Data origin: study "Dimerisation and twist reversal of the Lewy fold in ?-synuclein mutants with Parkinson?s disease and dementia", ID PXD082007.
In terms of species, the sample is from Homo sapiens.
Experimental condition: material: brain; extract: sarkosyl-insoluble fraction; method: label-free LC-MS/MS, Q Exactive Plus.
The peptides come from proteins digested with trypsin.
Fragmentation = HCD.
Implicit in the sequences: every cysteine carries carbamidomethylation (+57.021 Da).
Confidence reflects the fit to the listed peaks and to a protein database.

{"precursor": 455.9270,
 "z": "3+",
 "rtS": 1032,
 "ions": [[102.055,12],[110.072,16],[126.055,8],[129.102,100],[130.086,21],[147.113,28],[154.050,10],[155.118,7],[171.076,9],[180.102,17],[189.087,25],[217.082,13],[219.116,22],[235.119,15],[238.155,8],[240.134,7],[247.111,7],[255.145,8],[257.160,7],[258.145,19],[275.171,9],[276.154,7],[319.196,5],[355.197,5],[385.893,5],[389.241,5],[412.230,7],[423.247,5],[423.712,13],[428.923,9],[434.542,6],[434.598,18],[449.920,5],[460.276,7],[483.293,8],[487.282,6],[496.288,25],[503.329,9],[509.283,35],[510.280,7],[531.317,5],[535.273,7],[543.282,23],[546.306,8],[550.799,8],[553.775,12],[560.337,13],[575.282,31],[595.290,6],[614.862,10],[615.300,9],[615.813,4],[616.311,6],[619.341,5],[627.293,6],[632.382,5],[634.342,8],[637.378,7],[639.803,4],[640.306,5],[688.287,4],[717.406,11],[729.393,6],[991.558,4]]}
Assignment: M(ox)VKPGSIKPHQK
Reliability: 99%
Formula: C60H104N18O16S | Precursor error: -0.5 ppm | Intensity explained: 51% | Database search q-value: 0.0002 | From protein: Elongation factor Tu, mitochondrial (TUFM, P49411) | Observed mass: 1364.759 Da | Specificity: one end was not made by the enzyme | Residues whose order the peaks leave open: M1-V2, P4-S6
Interpreted peaks:
110.072	Imm-H
129.102	y1-H2O
130.086	y1-NH3
147.113	y1
219.116	a2
247.111	b2
255.145	y4++
257.160	y2-H2O
258.145	y2-NH3
275.171	y2
319.196	y5++
355.197	int(PGSI)
412.230	y3
434.598	p-CH4SO+++
449.920	p-H2O+++
483.293	int(PGSIK)
487.282	y9-H2O++
496.288	y9++
509.283	y4
546.306	b10++
560.337	y10++
616.311	b6
637.378	y5
729.393	b7